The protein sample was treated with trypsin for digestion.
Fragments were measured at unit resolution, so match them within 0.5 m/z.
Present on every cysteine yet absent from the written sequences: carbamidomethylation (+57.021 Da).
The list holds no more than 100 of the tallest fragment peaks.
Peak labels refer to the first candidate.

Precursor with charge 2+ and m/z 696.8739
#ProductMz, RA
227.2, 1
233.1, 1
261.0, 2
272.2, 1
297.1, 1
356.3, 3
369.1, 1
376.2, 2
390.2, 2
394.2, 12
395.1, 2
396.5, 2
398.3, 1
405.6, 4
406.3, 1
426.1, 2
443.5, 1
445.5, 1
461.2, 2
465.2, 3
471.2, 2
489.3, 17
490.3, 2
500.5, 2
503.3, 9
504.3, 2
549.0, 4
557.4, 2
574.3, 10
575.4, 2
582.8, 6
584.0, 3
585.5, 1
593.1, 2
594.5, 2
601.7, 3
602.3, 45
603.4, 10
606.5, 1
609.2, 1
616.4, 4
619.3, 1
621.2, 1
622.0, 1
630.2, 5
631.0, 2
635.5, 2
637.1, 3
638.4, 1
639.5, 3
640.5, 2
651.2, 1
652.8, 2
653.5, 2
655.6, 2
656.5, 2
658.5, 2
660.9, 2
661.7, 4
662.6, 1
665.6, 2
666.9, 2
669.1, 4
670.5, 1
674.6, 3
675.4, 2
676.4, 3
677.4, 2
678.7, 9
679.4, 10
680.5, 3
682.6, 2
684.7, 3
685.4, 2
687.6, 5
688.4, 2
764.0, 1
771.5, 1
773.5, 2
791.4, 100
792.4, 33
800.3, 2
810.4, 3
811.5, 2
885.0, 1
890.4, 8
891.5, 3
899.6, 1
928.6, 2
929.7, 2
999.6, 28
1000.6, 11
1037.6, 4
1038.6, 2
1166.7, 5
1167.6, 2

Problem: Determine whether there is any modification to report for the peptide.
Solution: No, none.

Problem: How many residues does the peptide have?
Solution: 12 residues in total.

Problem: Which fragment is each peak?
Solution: 394.2 [y3 +PYD]; 465.2 [y4 +A]; 791.4 [y7 +PTK]; 890.4 [y8 +V]; 1037.6 [y9 +F]; 1166.7 [y10 +E]; 356.3 [b3 +IIE]; 503.3 [b4 +F]; 602.3 [b5 +V]; 928.6 [b8 +PTK]; 999.6 [b9 +A]; 676.4 [y6-H2O]; 574.3 [a5]; 395.1 [y3 isotope]; 504.3 [b4 isotope]; 603.4 [b5 isotope]; 677.4 [y6-H2O isotope]; 792.4 [y7 isotope]; 891.5 [y8 isotope]; 1000.6 [b9 isotope]; 1038.6 [y9 isotope]; 1167.6 [y10 isotope]

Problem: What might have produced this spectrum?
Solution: IIEFVPTKAPYD
Confidence: confident